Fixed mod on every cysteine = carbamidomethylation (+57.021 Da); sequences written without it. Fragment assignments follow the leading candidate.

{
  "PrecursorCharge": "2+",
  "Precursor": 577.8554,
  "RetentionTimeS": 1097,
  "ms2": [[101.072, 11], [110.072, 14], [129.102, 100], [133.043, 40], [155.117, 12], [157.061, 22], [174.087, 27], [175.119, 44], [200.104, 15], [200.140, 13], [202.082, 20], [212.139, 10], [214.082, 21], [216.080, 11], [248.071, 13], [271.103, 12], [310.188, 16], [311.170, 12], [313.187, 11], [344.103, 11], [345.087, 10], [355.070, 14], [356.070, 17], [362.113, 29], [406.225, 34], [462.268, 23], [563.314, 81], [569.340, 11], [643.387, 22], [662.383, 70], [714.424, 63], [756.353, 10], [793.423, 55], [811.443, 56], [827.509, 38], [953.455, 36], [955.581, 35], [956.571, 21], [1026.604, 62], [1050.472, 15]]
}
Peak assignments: y1 at 175.119; y5 at 643.387; y6 at 714.424; y7 at 827.509; y8 at 955.581; y9 at 1026.604; b2 at 200.140; b3-H2O at 310.188; b3-NH3 at 311.170; parent-NH3++ at 569.340; int AQL at 313.187; imm(Q) at 101.072
Call: KAQLAQQVLR
Chance of being right: 99%
Elemental formula: C50H91N17O14
Share of listed intensity explained: 30%
Measured neutral mass: 1153.696 Da
Order not fixed by the main ion series: Q6-L9
Another precursor seems to contribute: NSCMVTSVTR (2+), giving b2 at 202.082; b3 at 362.113; y4 at 462.268; y5 at 563.314; y6 at 662.383; y7 at 793.423; y8 at 953.455

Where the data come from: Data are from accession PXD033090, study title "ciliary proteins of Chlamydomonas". The sample comes from Chlamydomonas reinhardtii. Recorded for this sample: strain: 21gr (CC-1690, mt+); genotype: wild type; material: cilia. Digestion enzyme: trypsin. Instrument: Q Exactive HF; fragmentation: HCD.